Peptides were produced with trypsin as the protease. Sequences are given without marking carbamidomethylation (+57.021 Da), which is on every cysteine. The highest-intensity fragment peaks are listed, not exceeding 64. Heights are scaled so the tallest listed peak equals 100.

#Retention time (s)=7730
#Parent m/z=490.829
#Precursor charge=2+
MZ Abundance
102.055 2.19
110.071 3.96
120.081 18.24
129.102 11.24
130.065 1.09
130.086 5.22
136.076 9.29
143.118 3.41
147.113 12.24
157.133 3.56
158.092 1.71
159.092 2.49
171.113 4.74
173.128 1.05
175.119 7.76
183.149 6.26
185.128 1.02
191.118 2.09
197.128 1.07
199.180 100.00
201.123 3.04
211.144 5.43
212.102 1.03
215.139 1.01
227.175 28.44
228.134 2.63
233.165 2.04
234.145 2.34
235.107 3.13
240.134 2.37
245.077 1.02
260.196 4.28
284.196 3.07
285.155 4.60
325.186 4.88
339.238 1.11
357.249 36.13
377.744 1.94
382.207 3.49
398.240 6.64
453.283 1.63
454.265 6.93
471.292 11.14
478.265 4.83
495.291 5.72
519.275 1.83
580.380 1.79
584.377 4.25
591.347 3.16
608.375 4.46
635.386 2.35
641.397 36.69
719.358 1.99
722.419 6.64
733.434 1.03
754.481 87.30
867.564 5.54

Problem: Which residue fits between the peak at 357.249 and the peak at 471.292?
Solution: The observed gap, 114.043, agrees with the residue mass of asparagine (N), 114.043.

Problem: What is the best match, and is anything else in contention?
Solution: LILGINPIK
Assignment confidence: 99%

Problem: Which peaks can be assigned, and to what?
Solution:
| m/z | ion |
|---|---|
| 199.180 | a2+ |
| 754.481 | y7+ |
| 641.397 | y6+ |
| 357.249 | y3+ |
| 227.175 | b2+ |
| 147.113 | y1+ |
| 129.102 | y1-H2O+ |
| 471.292 | y4+ |
| 454.265 | y4-NH3+ |
| 398.240 | int. LGIN |
| 183.149 | int. PI-CO |
| 867.564 | y8+ |
| 211.144 | int. PI |
| 130.086 | y1-NH3+ |
| 325.186 | int. INP |
| 171.113 | int. LG |
| 285.155 | int. GIN |
| 260.196 | y2+ |
| 584.377 | y5+ |
| 382.207 | int. GINP |
| 143.118 | int. LG-CO |
| 284.196 | int. ILG |
| 228.134 | int. IN |
| 377.744 | y7++ |
| 453.283 | y4-H2O+ |
| 339.238 | y3-H2O+ |
| 212.102 | int. NP |